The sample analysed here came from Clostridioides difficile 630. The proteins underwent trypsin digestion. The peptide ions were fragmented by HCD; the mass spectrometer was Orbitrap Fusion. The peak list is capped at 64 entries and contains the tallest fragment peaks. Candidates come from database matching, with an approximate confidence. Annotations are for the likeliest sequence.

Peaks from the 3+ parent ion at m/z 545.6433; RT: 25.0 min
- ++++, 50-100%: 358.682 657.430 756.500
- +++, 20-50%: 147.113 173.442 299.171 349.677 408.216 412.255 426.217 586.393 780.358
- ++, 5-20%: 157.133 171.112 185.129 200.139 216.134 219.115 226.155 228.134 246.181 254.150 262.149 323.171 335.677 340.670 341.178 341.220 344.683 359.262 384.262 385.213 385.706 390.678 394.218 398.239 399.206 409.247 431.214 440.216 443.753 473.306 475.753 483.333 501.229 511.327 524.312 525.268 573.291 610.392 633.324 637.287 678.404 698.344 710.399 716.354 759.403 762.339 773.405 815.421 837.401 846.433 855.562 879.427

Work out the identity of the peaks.
147.113 [y1 +K]; 246.181 [y2 +V]; 359.262 [y3 +L]; 473.306 [y4 +N]; 586.393 [y5 +L]; 657.430 [y6 +A]; 756.500 [y7 +V]; 855.562 [y8 +V]; 710.399 [y13 2+]; 216.134 [b2 +SK]; 633.324 [b6]; 780.358 [b7 +M(ox)]; 390.678 [b7 2+]; 879.427 [b8 +V]; 440.216 [b8 2+]; 525.268 [b10 2+ +VA]; 678.404 [y13-CH4SO 2+]; 716.354 [b7-CH4SO]; 762.339 [b7-H2O]; 815.421 [b8-CH4SO]; 431.214 [b8-H2O 2+]; 573.291 [b11-NH3 2+]; 524.312 [prec-CH4SO 3+]; 299.171 [int. ALN]; 341.220 [int. LNL]; 398.239 [int. VALN]; 412.255 [int. ALNL]

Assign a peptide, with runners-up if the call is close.
SKKDSSM(ox)VVALNLVK - confident, 99%

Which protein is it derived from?
Phosphate acyltransferase (plsX, Q18B41), residues 76 to 90.

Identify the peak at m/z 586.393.
m/z 586.393, ion y5, the last 5 residues (LNLVK), charge 1+.